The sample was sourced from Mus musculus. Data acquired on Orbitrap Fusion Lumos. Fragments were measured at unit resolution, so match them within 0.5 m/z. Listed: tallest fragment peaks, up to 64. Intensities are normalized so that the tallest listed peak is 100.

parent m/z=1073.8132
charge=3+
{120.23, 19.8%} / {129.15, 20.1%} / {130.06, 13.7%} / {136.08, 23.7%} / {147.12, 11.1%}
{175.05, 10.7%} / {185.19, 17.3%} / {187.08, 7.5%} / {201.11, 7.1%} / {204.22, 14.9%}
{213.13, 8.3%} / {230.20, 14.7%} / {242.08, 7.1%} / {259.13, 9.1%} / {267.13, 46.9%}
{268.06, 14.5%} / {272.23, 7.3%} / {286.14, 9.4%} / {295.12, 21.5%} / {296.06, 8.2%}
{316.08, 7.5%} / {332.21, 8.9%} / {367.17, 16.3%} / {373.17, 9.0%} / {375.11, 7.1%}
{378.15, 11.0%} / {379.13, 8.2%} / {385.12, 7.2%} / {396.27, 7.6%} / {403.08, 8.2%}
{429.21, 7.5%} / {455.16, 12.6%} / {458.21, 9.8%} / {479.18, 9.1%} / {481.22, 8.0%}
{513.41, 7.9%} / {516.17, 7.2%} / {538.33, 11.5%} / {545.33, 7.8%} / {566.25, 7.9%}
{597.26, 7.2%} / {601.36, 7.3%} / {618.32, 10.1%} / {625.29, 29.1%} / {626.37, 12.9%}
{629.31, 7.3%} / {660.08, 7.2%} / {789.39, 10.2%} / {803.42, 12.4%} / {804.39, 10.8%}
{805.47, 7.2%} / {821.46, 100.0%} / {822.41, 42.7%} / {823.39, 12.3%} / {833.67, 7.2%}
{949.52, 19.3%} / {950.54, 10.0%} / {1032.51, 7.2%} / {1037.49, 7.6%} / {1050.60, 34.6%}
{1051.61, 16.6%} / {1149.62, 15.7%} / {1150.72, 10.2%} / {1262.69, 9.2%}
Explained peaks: nothing assigned
Leading candidate: no reliable match